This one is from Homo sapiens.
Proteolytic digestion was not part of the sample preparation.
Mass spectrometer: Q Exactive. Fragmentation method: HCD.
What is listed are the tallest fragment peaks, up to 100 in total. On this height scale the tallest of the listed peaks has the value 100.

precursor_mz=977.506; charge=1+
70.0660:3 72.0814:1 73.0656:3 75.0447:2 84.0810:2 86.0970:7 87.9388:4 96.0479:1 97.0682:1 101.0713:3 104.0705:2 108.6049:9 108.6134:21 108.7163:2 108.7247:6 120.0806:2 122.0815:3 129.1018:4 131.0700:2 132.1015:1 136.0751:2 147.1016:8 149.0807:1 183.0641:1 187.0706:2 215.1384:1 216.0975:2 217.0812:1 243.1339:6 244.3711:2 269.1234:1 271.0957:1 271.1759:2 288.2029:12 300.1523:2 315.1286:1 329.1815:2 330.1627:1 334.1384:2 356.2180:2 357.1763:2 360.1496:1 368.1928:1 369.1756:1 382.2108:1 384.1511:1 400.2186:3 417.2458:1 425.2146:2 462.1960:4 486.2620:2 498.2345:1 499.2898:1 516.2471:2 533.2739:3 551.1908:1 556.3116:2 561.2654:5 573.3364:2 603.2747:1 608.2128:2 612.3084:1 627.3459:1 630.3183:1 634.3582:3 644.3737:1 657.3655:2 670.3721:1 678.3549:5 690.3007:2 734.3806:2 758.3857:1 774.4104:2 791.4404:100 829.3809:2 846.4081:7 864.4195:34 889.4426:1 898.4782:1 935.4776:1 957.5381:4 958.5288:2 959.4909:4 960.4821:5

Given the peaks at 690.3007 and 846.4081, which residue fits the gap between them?
Taking the difference yields 156.1074, in agreement with arginine (R), residue mass 156.1011.

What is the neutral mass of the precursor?
Taking the proton mass 1.00728 off the m/z and then multiplying by 1 gives 976.499 Da.

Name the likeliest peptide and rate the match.
#1 ADFAGVERL, 99%

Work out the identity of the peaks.
immonium V = 72.0814, immonium L/I = 86.0970, immonium F = 120.0806, y(1) = 132.1015, b(2) = 187.0706, y(2) = 288.2029, b(3) = 334.1384, internal AGVE = 357.1763, y(3) = 417.2458, b(5) = 462.1960, y(4)-17 = 499.2898, a(6) = 533.2739, y(5)-17 = 556.3116, b(6) = 561.2654, y(5) = 573.3364, y(6)-17 = 627.3459, y(6) = 644.3737, b(7) = 690.3007, y(7)-17 = 774.4104, y(7) = 791.4404, b(8)-17 = 829.3809, b(8) = 846.4081, y(8)-17 = 889.4426, p-18 = 959.4909, p-17 = 960.4821

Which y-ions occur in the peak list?
y1, y2, y3, y5, y6 and y7.